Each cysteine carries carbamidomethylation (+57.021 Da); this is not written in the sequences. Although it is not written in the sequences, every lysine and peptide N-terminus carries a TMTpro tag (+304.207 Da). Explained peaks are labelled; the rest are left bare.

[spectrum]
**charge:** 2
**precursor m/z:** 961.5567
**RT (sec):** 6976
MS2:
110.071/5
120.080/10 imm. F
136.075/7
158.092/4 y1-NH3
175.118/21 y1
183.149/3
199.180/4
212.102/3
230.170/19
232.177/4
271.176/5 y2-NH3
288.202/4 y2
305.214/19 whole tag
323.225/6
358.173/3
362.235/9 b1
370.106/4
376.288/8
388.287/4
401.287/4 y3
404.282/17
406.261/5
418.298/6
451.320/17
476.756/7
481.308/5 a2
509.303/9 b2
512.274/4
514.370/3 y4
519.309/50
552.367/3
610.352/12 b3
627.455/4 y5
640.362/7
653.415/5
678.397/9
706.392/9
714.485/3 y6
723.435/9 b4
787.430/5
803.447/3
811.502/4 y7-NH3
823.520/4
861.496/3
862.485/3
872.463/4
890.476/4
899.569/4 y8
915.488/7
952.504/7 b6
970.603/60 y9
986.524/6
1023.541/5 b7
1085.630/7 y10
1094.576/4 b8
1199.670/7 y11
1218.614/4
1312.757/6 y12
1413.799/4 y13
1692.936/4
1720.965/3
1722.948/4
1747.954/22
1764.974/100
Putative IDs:
#1 GFTLNDAANSLLIIR [99%]
Mods: only the fixed ones
Calculated monoisotopic mass: 1921.0958 Da
Error: +1.6 ppm
Intensity explained: 37%
Bonds covered: 14 of 14
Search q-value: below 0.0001
Protein: Leucine-rich PPR motif-containing protein, mitochondrial (Lrpprc, Q6PB66)
Position in protein: 1098-1112
Stretches of unproven order: none

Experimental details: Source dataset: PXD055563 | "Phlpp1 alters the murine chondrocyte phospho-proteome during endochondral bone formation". Organism of origin: Mus musculus. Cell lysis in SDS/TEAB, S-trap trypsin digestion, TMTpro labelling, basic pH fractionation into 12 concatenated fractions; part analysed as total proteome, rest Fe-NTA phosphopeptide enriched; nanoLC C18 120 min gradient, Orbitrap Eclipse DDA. Experimental condition: material: chondrocytes; extract: total protein (unenriched); fraction: 06. Digested with trypsin.